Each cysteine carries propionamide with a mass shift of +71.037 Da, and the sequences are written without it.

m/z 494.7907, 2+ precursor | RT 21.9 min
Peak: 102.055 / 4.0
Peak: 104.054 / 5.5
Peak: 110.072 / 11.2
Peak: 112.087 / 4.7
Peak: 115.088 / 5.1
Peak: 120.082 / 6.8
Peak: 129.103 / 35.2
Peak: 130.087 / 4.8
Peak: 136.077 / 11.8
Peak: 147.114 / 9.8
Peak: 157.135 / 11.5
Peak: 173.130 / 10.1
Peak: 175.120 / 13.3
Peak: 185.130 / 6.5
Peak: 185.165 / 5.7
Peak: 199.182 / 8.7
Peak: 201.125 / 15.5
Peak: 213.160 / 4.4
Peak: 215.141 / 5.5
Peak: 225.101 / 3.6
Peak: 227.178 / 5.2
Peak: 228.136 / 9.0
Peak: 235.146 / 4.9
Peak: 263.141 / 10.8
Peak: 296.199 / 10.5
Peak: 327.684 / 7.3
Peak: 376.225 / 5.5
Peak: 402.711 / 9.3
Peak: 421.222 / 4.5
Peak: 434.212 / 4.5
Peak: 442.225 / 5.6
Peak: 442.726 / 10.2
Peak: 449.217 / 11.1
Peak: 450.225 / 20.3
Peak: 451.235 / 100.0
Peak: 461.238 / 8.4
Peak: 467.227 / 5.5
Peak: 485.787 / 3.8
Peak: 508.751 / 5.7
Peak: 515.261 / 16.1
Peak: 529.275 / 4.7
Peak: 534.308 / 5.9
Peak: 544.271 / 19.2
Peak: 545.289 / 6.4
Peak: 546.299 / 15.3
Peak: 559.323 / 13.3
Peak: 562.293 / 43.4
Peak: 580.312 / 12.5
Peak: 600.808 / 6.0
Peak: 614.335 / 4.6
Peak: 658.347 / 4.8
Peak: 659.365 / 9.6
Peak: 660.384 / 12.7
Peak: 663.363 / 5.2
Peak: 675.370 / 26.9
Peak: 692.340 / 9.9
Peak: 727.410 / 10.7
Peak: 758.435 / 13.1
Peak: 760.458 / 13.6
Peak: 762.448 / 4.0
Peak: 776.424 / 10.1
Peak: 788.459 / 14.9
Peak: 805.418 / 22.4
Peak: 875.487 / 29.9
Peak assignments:
  147.114 y1
  461.238 y4
  562.293 y5
  675.370 y6
  788.459 y7
  875.487 y8
  201.125 b2
  129.103 y1-H2O
  130.087 y1-NH3
  544.271 y5-H2O
  658.347 y6-NH3
  296.199 b3-H2O
  173.130 a2
  485.787 precursor-H2O++
  102.055 immonium E
First choice: ISILTANEK
Confidence in the match: near certain, 99%
Lower-ranked matches: -
Mods: none
Molecular formula: C43H77N11O15
Bond coverage: 6 of 8
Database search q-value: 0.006
Protein: Exodeoxyribonuclease 7 small subunit (xseB, A0A1M6I5Y5)
Protein positions: 55-63
Order not fixed by the main ion series: A6-E8

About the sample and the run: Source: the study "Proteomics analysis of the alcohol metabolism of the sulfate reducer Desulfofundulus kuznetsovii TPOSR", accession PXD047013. Biological source: Desulfofundulus sp. TPOSR. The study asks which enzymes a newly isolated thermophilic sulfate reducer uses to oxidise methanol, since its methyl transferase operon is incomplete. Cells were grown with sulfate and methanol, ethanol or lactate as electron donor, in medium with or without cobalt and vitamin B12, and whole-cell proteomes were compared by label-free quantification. Recorded for this sample: strain: TPOSR (DSM 110707); genome: GCF_011393055.1; material: cells; treatment: lactate (20 mM) as electron donor; time: mid-exponential phase. The proteins had been digested by trypsin. Setup: Orbitrap Exploris 480, HCD.